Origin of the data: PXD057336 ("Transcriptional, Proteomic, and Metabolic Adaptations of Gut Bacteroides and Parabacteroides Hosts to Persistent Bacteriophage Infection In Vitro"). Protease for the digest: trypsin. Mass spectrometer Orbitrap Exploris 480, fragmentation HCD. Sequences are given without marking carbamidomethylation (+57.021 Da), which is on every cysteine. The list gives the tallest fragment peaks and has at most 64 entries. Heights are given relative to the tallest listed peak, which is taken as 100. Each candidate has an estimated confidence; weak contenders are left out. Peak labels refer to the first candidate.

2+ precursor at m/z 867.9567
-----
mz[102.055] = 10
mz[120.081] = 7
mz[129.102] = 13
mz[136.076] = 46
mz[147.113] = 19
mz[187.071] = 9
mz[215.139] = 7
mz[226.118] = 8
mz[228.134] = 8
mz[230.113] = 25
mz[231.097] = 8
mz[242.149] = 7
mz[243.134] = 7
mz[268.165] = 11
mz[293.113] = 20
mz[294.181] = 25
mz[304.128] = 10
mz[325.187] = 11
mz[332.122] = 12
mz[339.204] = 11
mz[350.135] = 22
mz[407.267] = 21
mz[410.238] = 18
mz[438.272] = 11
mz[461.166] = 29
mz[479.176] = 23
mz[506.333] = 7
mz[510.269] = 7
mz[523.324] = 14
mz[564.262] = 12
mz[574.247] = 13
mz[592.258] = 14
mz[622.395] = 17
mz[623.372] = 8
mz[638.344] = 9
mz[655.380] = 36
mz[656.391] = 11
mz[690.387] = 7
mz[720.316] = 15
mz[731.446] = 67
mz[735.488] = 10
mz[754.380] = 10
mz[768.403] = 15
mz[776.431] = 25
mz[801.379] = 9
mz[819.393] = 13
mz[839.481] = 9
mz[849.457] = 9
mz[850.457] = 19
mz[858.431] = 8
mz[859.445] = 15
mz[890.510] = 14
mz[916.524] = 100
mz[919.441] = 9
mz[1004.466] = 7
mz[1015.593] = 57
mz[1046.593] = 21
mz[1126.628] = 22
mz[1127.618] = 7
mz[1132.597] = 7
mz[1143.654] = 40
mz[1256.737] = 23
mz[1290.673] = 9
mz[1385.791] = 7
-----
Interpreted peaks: 147.113 [y1+ +K], 294.181 [y2+ +F], 407.267 [y3+ +I], 506.333 [y4+ +V], 731.446 [y6+ +PQ], 916.524 [y8+ +GQ], 1015.593 [y9+ +V], 1143.654 [y10+ +Q], 1256.737 [y11+ +L], 1385.791 [y12+ +E], 187.071 [b2+ +EG], 350.135 [b3+ +Y], 479.176 [b4+ +E], 592.258 [b5+ +L], 720.316 [b6+ +Q], 819.393 [b7+ +V], 1004.466 [b9+ +GQ], 129.102 [y1-H2O+], 1126.628 [y10-NH3+], 332.122 [b3-H2O+], 461.166 [b4-H2O+], 574.247 [b5-H2O+], 801.379 [b7-H2O+], 102.055 [a1+], 859.445 [parent-NH3++], 215.139 [internal EL-CO], 226.118 [internal QP], 228.134 [internal QV], 242.149 [internal LQ], 243.134 [internal EL], 293.113 [internal YE], 325.187 [internal PQV], 438.272 [internal PQVI], 120.081 [F immonium], 136.076 [Y immonium]
Possible peptides:
* EGYELQVGQPQVIFK 0.99
Monoisotopic mass: 1733.8988 Da
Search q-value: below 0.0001
Observed mass: 1733.899 Da
Order not shown by the fragments: E1-G2, G8-Q9, P10-Q11